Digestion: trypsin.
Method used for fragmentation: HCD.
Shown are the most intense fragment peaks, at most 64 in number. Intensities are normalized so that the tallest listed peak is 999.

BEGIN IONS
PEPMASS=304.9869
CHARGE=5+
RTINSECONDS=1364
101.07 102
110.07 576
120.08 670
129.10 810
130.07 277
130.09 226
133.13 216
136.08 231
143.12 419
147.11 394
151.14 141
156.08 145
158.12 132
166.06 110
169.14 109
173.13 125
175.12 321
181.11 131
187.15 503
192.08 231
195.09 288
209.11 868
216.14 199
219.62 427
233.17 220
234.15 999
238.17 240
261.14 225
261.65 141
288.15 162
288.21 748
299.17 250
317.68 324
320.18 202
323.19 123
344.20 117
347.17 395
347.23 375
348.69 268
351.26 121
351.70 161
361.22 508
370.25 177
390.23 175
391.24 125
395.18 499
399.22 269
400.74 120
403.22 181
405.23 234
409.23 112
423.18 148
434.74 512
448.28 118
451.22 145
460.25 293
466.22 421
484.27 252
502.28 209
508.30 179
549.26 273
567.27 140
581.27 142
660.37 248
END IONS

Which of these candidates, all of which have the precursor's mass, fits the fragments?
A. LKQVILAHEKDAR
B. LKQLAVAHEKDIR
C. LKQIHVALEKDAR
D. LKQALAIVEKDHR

Best fit: B

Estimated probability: 99%
Ions assigned: {"Imm-Q": 101.07, "Imm-H": 110.07, "y1": 175.12, "b4-18^2": 233.17, "y2": 288.21, "y8^3": 323.19, "b3": 370.25, "y6^2": 399.22, "y7^2": 434.74, "y8^2": 484.27, "y5": 660.37}